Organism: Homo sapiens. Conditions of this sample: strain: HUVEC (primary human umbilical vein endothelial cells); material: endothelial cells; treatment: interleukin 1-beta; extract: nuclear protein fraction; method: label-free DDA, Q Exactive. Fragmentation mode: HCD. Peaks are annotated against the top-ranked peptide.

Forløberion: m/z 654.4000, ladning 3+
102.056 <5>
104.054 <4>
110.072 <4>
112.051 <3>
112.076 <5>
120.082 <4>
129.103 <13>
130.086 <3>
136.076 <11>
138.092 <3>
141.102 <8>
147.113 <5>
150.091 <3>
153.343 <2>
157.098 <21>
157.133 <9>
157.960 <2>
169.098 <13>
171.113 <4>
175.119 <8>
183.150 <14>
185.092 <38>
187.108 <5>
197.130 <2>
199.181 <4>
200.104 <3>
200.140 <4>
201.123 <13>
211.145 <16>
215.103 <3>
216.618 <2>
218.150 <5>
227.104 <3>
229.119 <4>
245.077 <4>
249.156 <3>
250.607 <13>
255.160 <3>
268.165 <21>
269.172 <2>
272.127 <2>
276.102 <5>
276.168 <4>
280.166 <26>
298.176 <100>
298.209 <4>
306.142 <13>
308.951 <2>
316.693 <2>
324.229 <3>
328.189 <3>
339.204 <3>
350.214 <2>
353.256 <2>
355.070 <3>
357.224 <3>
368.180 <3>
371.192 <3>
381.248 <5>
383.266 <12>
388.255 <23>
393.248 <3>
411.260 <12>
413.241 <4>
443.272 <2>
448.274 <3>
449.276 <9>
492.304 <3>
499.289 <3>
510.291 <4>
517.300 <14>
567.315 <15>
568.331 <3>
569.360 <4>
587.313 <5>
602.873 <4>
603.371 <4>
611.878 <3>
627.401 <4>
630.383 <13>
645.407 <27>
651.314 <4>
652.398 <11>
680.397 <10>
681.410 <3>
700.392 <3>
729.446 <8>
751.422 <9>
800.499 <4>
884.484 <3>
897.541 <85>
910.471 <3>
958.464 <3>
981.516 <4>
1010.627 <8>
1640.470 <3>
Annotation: 147.113 -> y1, 218.150 -> y2, 388.255 -> y4, 517.300 -> y5, 630.383 -> y6, 729.446 -> y7, 897.541 -> y9, 449.276 -> y9^2, 1010.627 -> y10, 171.113 -> b1, 129.103 -> y1-H2O, 130.086 -> y1-NH3, 200.140 -> y2-H2O, 201.123 -> y2-NH3, 499.289 -> y5-H2O, 141.102 -> b2-H2O^2, 268.165 -> PAV internal, 280.166 -> SPL-H2O internal, 298.176 -> SPL internal, 324.229 -> PLL internal, 371.192 -> EGLA internal, 381.248 -> LPAV internal, 411.260 -> SPLL internal, 413.241 -> AVLE internal, 510.291 -> PAVLE internal, 567.315 -> PAVLEG internal, 102.056 -> imm. E
Putative peptide: [Acetyl]-KKAQRSPLLPAVLEGLAK [0.99]
PTMs: acetylation on the N-terminus; Molecular formula: C89H157N25O24; Theoretical neutral mass: 1960.1833 Da; Precursor mass error: -2.6 ppm; Intensity explained: 51%; Cleavages seen: 9 of 17; Species: Homo sapiens; Neutral mass: 1960.178 Da